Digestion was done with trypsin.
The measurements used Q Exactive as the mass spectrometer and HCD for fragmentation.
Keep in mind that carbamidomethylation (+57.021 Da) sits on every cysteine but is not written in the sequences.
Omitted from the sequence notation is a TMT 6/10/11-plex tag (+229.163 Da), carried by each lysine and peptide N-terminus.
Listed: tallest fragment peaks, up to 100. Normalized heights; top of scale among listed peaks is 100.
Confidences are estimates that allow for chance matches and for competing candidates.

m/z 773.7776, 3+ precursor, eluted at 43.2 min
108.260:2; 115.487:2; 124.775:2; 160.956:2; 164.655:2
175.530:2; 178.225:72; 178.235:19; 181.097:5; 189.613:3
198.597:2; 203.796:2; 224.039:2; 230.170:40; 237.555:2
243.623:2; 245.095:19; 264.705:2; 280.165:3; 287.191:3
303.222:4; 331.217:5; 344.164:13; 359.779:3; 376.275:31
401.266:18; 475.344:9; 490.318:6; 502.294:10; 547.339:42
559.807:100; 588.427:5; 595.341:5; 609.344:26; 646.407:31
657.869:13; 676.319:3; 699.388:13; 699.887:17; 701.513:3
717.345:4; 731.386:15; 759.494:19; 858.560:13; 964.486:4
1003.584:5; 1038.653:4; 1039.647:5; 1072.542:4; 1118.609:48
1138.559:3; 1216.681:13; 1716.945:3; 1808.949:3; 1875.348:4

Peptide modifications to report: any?
Yes, it has oxidation on M9.

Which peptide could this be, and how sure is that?
VKDSDDVPM(+15.99)VLVGNK (0.99)

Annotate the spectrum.
intact tag = 230.170, int PM(+15.99) = 245.095, int VPM(+15.99) = 344.164, y1 = 376.275, b3^2 = 401.266, y2 = 490.318, b5^2 = 502.294, y3 = 547.339, b6^2 = 559.807, b7^2 = 609.344, y4 = 646.407, b8^2 = 657.869, b9^2 = 731.386, y5 = 759.494, y6 = 858.560, b5 = 1003.584, y8-CH4SO = 1038.653, y8-CH4SO 13C = 1039.647, b6 = 1118.609

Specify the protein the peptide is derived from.
GTPase HRas (Hras, P20171), residues 103 to 117; it is shared, with other genes numbering 2.

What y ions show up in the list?
y1, y2, y3, y4, y5 and y6.

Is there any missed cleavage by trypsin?
Missed sites: 1, after K2.

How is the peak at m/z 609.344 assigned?
The ion observed at m/z 609.344 is b7^2. It represents the first 7 residues (VKDSDDV), charge 2+.